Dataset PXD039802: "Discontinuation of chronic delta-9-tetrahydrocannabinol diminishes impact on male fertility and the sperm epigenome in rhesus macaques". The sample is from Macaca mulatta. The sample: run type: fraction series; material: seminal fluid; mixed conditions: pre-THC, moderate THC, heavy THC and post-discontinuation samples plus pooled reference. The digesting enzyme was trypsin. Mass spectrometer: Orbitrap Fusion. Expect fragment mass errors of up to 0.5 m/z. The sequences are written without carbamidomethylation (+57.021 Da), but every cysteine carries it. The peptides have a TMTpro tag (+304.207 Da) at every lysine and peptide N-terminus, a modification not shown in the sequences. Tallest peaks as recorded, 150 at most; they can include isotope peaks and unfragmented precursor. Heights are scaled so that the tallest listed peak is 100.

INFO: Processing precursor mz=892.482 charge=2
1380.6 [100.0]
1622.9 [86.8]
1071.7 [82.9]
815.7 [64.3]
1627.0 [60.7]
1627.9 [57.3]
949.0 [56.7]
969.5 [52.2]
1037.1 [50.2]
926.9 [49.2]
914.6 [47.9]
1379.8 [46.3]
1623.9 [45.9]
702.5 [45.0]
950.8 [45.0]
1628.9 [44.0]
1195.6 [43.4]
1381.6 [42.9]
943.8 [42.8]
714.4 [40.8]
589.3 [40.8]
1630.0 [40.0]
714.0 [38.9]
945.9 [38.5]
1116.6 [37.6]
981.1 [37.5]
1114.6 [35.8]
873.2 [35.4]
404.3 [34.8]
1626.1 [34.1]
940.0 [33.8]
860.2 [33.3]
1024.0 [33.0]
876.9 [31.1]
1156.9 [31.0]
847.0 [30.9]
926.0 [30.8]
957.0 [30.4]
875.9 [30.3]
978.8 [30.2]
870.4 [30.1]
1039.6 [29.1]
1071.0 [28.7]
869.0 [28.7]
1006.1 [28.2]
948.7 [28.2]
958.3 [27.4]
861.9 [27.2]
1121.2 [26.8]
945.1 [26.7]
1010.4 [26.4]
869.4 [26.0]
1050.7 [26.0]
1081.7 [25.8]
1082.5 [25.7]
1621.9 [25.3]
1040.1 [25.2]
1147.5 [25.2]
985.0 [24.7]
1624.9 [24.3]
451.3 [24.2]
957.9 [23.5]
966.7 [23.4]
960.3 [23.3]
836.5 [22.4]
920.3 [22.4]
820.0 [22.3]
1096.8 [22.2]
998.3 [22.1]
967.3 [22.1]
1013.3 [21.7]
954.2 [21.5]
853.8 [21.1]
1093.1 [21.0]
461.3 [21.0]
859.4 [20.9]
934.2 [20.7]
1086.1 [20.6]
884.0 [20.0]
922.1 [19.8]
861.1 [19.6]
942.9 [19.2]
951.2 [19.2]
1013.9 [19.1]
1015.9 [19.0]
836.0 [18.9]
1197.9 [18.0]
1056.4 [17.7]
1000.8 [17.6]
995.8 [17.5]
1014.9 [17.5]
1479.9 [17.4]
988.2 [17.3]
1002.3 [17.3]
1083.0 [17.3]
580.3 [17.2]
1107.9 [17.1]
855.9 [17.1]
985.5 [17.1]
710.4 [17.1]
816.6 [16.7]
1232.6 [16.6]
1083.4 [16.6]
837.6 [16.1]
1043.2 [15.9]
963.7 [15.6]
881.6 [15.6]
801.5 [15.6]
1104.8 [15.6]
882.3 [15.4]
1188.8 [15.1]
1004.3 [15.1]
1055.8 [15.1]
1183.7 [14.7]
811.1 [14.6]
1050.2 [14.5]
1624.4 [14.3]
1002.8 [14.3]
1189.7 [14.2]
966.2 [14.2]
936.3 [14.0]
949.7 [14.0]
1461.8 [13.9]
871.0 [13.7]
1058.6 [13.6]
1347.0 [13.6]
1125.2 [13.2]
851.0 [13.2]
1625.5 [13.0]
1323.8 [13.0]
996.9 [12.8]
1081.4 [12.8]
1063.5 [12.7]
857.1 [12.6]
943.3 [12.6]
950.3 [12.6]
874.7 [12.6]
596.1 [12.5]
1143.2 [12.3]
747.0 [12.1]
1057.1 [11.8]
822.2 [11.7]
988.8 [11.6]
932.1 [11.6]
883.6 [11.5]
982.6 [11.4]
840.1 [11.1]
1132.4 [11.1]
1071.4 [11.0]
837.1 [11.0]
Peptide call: VGQLLVCN(+0.98)CIFR
Conf.: tentative
Assigned peaks: b1 (404.3); b2 (461.3); b3 (589.3); b4 (702.5); y5 (710.4); b5 (815.7); b5 M+1 (816.6); y6 (870.4); parent-H2O^2 (883.6); b6 (914.6); y7 (969.5); y8 (1082.5); y9 (1195.6); y10 (1323.8); y11 (1380.6); y11 M+1 (1381.6)